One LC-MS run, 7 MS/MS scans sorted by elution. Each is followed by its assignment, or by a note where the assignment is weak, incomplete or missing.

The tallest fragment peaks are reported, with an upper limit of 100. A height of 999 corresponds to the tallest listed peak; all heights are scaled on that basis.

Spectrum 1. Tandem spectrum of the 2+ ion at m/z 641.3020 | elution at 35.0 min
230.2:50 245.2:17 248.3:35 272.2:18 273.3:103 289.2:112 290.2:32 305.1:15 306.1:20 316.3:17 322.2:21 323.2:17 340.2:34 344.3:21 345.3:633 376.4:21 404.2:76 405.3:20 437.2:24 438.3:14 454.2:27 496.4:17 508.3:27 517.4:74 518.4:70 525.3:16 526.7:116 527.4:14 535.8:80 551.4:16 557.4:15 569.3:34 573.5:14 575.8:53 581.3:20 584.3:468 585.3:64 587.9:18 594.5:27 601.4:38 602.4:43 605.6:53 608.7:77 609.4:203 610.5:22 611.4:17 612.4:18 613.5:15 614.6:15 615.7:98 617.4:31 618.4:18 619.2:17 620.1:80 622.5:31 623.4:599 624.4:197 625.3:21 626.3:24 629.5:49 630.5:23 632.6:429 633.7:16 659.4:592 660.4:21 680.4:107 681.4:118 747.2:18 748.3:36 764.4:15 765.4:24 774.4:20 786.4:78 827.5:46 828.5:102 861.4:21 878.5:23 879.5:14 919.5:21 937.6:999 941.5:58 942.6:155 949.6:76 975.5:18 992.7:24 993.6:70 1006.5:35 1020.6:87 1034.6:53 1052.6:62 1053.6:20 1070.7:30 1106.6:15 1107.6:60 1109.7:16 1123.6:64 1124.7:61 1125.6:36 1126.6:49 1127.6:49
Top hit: [+229.1629]-N[+0.9840]YDYYASR (near certain)
PTMs: a TMT 6/10/11-plex tag on the N-terminus and deamidation on N1
Formula: C55[13C]4H81N12[15N]O19
Calculated mass: 1280.5876 Da
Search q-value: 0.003
Assigned peaks: 345.3 [b1], 508.3 [b2], 623.4 [b3], 624.4 [b3 iso1], 632.6 [p-H2O++], 659.4 [y5], 660.4 [y5 iso1], 774.4 [y6], 786.4 [b4], 919.5 [y7-H2O], 937.6 [y7], 949.6 [b5], 1020.6 [b6], 1107.6 [b7]

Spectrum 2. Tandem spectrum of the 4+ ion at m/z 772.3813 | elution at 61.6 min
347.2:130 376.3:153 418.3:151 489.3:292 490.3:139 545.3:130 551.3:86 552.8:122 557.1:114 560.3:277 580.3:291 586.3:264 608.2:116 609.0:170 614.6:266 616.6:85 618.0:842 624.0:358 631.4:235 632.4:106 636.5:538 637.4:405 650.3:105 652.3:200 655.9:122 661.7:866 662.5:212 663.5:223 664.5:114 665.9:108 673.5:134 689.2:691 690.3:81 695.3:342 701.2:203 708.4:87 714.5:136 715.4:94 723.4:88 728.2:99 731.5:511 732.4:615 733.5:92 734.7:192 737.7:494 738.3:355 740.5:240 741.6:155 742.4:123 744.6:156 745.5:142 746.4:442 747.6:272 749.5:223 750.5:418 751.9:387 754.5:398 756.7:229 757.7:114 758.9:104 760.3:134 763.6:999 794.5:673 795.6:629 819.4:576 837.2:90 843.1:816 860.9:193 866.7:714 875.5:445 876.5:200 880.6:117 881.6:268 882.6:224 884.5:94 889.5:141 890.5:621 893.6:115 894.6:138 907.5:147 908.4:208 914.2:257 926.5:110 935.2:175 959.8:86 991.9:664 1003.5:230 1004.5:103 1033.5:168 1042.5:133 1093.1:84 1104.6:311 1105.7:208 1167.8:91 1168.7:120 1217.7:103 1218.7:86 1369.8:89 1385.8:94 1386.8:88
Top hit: [+229.1629]-QQM[+15.9949]LHAQTFHSNSLLTQEDAAAAGDR with an M+1 precursor (likely) / [+229.1629]-Q[+0.9840]QM[+15.9949]LHAQTFHSNSLLTQEDAAAAGDR (long shot)
Assigned peaks for the leading candidate: 347.2 [y3], 418.3 [y4], 489.3 [y5], 560.3 [y6], 586.3 [y17+++ or b13+++], 624.0 [b14+++], 631.4 [y7], 632.4 [y7 iso1], 661.7 [b15+++], 665.9 [y13++ or b9++], 695.3 [b16+++], 734.7 [b10++], 746.4 [y8 or b4], 819.4 [b19+++], 843.1 [b20+++], 866.7 [b21+++], 875.5 [y9], 876.5 [y9 iso1], 890.5 [b22+++], 935.2 [b14++], 991.9 [b15++], 1003.5 [y10], 1004.5 [y10 iso1], 1104.6 [y11], 1105.7 [y11 iso1], 1217.7 [y12], 1218.7 [y12 iso1]

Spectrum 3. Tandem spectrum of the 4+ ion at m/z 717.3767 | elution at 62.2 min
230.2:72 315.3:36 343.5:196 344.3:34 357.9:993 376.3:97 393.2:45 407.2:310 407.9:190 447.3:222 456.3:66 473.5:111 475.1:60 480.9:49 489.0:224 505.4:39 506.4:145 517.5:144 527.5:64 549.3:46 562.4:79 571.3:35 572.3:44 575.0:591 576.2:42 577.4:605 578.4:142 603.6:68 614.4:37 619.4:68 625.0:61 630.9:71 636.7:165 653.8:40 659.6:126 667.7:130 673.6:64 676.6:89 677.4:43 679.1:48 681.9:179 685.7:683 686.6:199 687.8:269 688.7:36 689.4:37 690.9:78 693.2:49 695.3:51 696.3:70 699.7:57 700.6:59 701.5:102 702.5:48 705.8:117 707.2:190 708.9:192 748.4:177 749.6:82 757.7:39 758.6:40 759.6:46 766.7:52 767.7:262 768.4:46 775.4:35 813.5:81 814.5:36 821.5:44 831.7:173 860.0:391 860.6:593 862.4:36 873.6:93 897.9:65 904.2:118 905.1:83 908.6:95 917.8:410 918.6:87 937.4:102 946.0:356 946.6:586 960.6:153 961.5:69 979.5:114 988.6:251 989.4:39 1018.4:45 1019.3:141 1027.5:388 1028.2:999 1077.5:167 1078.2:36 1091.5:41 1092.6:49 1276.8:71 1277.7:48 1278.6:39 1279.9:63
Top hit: [+229.1629]-LYAHVYGN[+0.9840]GQSEK[+229.1629]PDENEK[+229.1629] (near certain)
PTMs: a TMT 6/10/11-plex tag on the N-terminus, deamidation on N8, a TMT 6/10/11-plex tag on K13 and a TMT 6/10/11-plex tag on K19
Formula: C118[13C]12H199N28[15N]3O41
Calculated mass: 2865.4753 Da
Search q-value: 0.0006
Assigned peaks: 315.3 [a1], 357.9 [b4++], 376.3 [y1], 407.2 [b5++], 489.0 [b6++], 505.4 [y2], 506.4 [b2], 517.5 [b7++], 575.0 [b8++], 577.4 [b3], 578.4 [b3 iso1], 603.6 [b9++], 619.4 [y3], 636.7 [b13+++], 659.6 [y7++], 667.7 [b10++], 685.7 [y14+++], 707.2 [b15+++], 748.4 [y4], 749.6 [y4 iso1], 767.7 [y9++], 775.4 [b12++], 813.5 [b5], 814.5 [b5 iso1], 831.7 [y10++], 860.0 [y11++], 908.6 [y12-H2O++], 917.8 [y12++], 946.0 [y13++], 960.6 [y6], 961.5 [y6 iso1], 1027.5 [y14++], 1077.5 [y15++]

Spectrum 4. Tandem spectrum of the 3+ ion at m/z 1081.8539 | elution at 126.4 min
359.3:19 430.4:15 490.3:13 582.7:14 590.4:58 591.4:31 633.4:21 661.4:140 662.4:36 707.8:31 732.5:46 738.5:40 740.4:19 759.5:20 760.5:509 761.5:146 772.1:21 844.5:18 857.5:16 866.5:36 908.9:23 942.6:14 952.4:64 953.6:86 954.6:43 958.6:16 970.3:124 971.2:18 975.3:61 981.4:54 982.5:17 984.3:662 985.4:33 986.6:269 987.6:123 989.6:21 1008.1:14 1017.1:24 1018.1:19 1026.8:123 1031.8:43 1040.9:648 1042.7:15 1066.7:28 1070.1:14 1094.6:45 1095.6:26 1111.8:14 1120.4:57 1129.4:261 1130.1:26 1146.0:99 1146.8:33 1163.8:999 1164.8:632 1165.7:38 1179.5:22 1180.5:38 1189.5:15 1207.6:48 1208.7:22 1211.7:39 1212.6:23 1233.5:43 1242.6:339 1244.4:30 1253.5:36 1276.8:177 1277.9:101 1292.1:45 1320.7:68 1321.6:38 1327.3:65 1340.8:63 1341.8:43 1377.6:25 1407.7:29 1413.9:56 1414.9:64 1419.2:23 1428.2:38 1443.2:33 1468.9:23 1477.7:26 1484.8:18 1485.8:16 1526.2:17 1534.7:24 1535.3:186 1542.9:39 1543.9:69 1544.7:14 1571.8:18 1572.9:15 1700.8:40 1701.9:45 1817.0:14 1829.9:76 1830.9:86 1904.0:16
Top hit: no confident match

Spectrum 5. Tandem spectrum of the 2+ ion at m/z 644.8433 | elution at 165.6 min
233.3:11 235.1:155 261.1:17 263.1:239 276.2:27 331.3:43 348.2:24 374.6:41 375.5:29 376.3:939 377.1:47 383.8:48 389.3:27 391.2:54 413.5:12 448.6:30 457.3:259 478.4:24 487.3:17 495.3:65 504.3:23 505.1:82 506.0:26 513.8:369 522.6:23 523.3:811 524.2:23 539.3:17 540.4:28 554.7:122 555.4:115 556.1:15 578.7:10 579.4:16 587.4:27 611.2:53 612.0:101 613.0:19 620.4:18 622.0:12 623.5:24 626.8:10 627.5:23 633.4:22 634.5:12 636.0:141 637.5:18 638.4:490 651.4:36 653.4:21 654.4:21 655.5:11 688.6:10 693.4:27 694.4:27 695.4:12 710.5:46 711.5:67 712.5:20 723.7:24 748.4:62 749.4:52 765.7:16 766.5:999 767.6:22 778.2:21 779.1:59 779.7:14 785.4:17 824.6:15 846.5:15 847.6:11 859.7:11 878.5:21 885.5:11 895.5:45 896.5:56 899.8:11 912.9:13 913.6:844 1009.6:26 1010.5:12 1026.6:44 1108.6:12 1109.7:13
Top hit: DFLFQDFK[+229.1629] (near certain)
PTMs: a TMT 6/10/11-plex tag on K8
Formula: C60[13C]4H90N11[15N]O16
Calculated mass: 1287.6702 Da
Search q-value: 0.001
Assigned peaks: 235.1 [a2], 263.1 [b2], 348.2 [a3], 376.3 [b3 or y1], 457.3 [y5++], 495.3 [a4], 513.8 [y6++], 523.3 [b4 or y2], 587.4 [y7++], 633.4 [b5-H2O], 636.0 [p-H2O++], 638.4 [y3], 651.4 [b5], 766.5 [y4], 767.6 [y4 iso1], 913.6 [y5], 1009.6 [y6-NH3], 1010.5 [y6-NH3 iso1], 1026.6 [y6]

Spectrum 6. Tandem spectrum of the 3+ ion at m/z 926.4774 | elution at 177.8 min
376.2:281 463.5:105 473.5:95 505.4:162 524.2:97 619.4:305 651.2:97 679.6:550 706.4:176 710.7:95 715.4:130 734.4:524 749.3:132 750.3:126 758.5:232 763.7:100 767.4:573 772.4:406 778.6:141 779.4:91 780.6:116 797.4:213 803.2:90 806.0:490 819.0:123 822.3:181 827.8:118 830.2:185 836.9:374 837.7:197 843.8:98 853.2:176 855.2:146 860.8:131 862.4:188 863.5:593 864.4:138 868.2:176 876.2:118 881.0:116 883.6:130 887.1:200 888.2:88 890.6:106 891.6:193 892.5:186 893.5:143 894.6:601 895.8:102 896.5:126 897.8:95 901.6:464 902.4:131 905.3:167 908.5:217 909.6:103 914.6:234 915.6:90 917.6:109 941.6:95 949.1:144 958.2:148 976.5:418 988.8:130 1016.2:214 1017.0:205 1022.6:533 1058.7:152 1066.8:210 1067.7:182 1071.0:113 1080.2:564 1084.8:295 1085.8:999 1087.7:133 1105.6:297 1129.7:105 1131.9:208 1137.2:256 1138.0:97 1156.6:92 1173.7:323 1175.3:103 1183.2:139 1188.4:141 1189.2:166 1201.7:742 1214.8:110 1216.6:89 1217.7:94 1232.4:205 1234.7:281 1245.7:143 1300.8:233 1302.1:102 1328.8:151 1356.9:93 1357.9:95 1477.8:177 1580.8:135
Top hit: K[+229.1629]IEDLTELEGWEELEDNEK[+229.1629] (very likely)
PTMs: a TMT 6/10/11-plex tag on K1 and a TMT 6/10/11-plex tag on K19
Formula: C116[13C]8H195N25[15N]2O44
Calculated mass: 2776.4060 Da
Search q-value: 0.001
Assigned peaks: 376.2 [y1], 505.4 [y2], 619.4 [y3], 651.2 [b9++], 679.6 [b10++], 715.4 [b4], 734.4 [y4], 763.7 [b11-H2O++], 772.4 [b11++], 836.9 [b12++], 863.5 [y5], 864.4 [y5 iso1], 901.6 [b13++], 958.2 [b14++], 976.5 [y6], 1022.6 [b15++], 1058.7 [b7], 1080.2 [b16++], 1105.6 [y7], 1137.2 [b17++], 1201.7 [b18++], 1216.6 [y8-H2O], 1234.7 [y8], 1300.8 [b9], 1357.9 [b10], 1477.8 [y10]

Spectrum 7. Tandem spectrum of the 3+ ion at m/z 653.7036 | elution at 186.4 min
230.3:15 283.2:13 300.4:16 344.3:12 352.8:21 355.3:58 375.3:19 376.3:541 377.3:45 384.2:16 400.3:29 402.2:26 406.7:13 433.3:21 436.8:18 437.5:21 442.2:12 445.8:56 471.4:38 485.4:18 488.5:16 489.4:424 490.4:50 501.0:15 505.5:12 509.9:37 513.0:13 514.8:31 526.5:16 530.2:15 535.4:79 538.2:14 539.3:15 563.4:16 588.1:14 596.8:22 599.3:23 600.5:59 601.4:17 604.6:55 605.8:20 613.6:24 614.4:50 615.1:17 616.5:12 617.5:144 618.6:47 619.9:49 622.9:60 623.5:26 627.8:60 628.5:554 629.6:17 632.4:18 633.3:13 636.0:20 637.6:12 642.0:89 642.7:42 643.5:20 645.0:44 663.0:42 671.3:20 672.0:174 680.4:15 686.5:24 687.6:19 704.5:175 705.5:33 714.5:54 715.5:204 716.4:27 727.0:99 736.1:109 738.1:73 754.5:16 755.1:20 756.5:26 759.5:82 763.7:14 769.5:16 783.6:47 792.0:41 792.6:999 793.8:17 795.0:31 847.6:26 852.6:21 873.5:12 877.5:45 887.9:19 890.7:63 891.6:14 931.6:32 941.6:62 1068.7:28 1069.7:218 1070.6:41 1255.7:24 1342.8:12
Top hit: [+229.1629]-GISLN[+0.9840]PEQWSQLK[+229.1629] (very likely)
PTMs: a TMT 6/10/11-plex tag on the N-terminus, deamidation on N5 and a TMT 6/10/11-plex tag on K13
Formula: C83[13C]8H145N19[15N]2O26
Calculated mass: 1958.0879 Da
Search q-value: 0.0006
Assigned peaks: 352.8 [y4++], 376.3 [y1], 377.3 [y1 iso1], 400.3 [b2], 445.8 [y5++], 489.4 [y2], 490.4 [y2 iso1], 509.9 [y6++], 535.4 [b8++], 617.5 [y3], 618.6 [y3 iso1], 622.9 [y8++], 628.5 [b9++], 686.5 [y4-H2O], 704.5 [y4], 705.5 [y4 iso1], 715.5 [b5], 716.4 [b5 iso1], 727.0 [b11-H2O++], 736.1 [b11++], 792.6 [b12++], 890.7 [y5], 891.6 [y5 iso1], 941.6 [b7], 1069.7 [b8], 1070.6 [b8 iso1], 1255.7 [b9]

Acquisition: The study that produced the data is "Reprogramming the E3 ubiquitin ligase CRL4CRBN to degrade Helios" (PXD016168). The analysed material came from Homo sapiens. Experimental condition: run type: fraction series; strain: Jurkat; material: cells; health: T-cell acute lymphoblastic leukemia cell line; time: 4 hours; tmt channels: vehicle (DMSO) x3, ALV1 1 µM, ALV2 1 µM; fraction: 20. Protease used: trypsin. Acquired on Orbitrap Fusion Lumos with CID. Fragment masses are of low resolution, good to about 0.5 m/z.